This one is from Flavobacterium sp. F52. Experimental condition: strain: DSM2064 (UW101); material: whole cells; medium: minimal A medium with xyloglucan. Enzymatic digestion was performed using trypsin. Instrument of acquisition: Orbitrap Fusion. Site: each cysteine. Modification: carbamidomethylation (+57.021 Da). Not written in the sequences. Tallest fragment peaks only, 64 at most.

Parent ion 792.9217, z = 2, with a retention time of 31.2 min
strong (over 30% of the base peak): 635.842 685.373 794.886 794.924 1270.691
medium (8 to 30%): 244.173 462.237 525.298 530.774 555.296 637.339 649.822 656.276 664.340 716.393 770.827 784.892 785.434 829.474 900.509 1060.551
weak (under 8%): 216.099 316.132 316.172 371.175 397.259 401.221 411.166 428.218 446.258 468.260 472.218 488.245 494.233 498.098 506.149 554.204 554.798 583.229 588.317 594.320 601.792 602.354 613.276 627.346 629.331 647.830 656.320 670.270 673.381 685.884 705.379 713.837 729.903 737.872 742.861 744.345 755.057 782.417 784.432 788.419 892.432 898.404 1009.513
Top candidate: TNVPICALGGSVATPK
Probability correct: 90%
Precursor error: -3.3 ppm
Backbone bonds with an ion: 7 of 15
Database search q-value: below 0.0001
Measured neutral mass: 1583.829 Da
Peak identities: 216.099 is b2, 371.175 is int(PIC), 525.298 is b5, 530.774 is y11^2+, 555.296 is int(PICAL), 602.354 is y6, 635.842 is y13^2+, 685.373 is y14^2+, 716.393 is y8, 829.474 is y9, 900.509 is y10, 1060.551 is y11, 1270.691 is y13